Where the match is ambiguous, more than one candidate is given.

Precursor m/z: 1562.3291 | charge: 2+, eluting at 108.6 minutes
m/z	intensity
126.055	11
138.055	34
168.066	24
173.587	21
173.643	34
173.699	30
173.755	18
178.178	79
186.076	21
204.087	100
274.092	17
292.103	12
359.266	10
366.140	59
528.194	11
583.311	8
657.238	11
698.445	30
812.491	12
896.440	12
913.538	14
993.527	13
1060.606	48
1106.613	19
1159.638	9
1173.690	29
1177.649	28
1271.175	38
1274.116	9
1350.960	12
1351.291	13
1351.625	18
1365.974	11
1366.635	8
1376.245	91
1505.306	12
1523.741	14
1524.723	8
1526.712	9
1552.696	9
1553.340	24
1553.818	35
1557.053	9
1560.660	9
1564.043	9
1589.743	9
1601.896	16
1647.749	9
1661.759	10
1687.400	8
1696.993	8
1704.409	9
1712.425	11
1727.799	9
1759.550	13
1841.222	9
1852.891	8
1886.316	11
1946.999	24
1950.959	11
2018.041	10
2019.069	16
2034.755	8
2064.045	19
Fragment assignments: {"359.266": "y3", "698.445": "y6", "812.491": "y7", "913.538": "y8", "1060.606": "y9", "1173.690": "y10", "1601.896": "y15", "1946.999": "y19", "2018.041": "y20", "1271.175": "y25^2", "1376.245": "y27^2", "583.311": "b6", "993.527": "b10", "1106.613": "b11", "1177.649": "b12", "1950.959": "b21", "2064.045": "b22", "1159.638": "b12-H2O", "1553.818": "precursor-NH3^2"}
Suggested sequence: DGSIPLPAEILAGGC(cam)AGGSQVIFTNPLEIVK
How sure: high
Modified residues: carbamidomethylation on C15; Chemical formula: C139H227N35O44S; Theoretical neutral mass: 3122.6322 Da; Mass error: +3.7 ppm; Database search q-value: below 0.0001; Source protein: Electrogenic aspartate/glutamate antiporter SLC25A12, mitochondrial (Slc25a12, Q8BH59); Organism: Mus musculus; Residues the ladder does not order: D1-I4, P5-L6, P7-I10, G13-A16, G17-V21, P26-E28, I29-K31

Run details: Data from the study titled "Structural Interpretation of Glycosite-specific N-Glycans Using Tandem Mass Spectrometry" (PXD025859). Conditions of this sample: organism: Mus musculus; material: brain; treatment: untreated; extract: MAX glycopeptide enrichment. Proteins were proteolysed with trypsin. Fragmentation: HCD; instrument: Orbitrap Fusion Lumos.